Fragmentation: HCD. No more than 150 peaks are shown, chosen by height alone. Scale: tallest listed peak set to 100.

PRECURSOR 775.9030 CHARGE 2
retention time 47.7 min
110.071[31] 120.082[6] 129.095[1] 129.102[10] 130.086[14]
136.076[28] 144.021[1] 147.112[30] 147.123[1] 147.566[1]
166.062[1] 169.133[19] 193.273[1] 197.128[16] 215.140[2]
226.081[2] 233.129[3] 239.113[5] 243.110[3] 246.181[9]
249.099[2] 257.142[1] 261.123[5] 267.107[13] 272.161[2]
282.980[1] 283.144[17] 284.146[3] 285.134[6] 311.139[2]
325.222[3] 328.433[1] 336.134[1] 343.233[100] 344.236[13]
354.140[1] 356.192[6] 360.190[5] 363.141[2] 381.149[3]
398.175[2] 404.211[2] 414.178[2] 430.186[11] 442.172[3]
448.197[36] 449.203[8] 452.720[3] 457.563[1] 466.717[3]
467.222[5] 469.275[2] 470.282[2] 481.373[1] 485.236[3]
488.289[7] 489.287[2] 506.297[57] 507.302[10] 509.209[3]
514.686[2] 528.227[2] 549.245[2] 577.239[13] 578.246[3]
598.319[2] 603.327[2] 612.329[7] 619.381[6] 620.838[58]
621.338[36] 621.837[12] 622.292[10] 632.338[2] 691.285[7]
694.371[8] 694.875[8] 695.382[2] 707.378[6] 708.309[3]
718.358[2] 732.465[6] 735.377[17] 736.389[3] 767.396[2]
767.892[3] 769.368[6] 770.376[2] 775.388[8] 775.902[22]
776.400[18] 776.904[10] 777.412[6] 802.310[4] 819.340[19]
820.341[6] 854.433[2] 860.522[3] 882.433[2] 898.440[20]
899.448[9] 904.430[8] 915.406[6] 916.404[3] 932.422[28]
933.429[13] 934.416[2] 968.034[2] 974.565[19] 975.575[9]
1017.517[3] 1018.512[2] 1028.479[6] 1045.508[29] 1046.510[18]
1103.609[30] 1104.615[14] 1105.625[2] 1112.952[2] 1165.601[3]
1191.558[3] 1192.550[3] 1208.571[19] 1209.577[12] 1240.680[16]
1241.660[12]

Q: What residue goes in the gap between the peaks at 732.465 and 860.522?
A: Delta = 128.057; match: glutamine (Q) (residue mass 128.059).

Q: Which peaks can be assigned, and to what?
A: 147.112 (y1 +K), 246.181 (y2 +V), 343.233 (y3 +P), 506.297 (y4 +Y), 619.381 (y5 +I), 732.465 (y6 +L), 860.522 (y7 +Q), 974.565 (y8 +N), 1103.609 (y9 +E), 620.838 (y10^2+ +H), 694.371 (y11^2+ +F), 311.139 (b2 +YF), 448.197 (b3 +H), 577.239 (b4 +E), 691.285 (b5 +N), 819.340 (b6 +Q), 932.422 (b7 +L), 466.717 (b7^2+), 1045.508 (b8 +I), 1208.571 (b9 +Y), 129.102 (y1-H2O), 130.086 (y1-NH3), 325.222 (y3-H2O), 488.289 (y4-H2O), 612.329 (y10-NH3^2+), 430.186 (b3-H2O), 802.310 (b6-NH3), 915.406 (b7-NH3), 1028.479 (b8-NH3), 283.144 (a2), 549.245 (a4), 904.430 (a7), 1017.517 (a8), 767.396 (p-NH3^2+), 775.902 (p^2+), 169.133 (int(PV-CO)), 197.128 (int(PV)), 233.129 (int(YP-CO)), 239.113 (int(HE-CO)), 243.110 (int(NQ)), 249.099 (int(HE-H2O)), 257.142 (int(FH-CO)), 261.123 (int(YP)), 267.107 (int(HE)), 285.134 (int(FH)), 356.192 (int(NQL)), 360.190 (int(YPV)), 363.141 (int(HEN-H2O)), 381.149 (int(HEN)), 414.178 (int(FHE)), 469.275 (int(NQLI)), 485.236 (int(ENQL)), 509.209 (int(HENQ)), 110.071 (imm. H), 120.082 (imm. F), 136.076 (imm. Y), 284.146 (a2 iso1), 344.236 (y3 iso1), 449.203 (b3 iso1), 507.302 (y4 iso1), 578.246 (b4 iso1), 621.338 (y10^2+ iso1), 621.837 (y10^2+ iso2), 694.875 (y11^2+ iso1), 695.382 (y11^2+ iso2), 767.892 (p-NH3^2+ iso1), 776.400 (p^2+ iso1), 776.904 (p^2+ iso2), 777.412 (p^2+ iso3), 820.341 (b6 iso1), 916.404 (b7-NH3 iso1), 933.429 (b7 iso1), 975.575 (y8 iso1), 1018.512 (a8 iso1), 1046.510 (b8 iso1), 1104.615 (y9 iso1), 1105.625 (y9 iso2), 1209.577 (b9 iso1)

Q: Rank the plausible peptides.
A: YFHENQLIYPVK
Match probability: 99%
Not ruled out: -

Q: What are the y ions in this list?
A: y1, y2, y3, y4, y5, y6, y7, y8, y9, y10 and y11.

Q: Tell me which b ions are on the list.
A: b2, b3, b4, b5, b6, b7, b8 and b9.

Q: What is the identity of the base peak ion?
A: The signal at m/z 343.233 corresponds to y3, namely the last 3 residues (PVK), charge 1+.

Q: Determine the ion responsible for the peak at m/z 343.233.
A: The peak at m/z 343.233 is y3: the last 3 residues (PVK), charge 1+.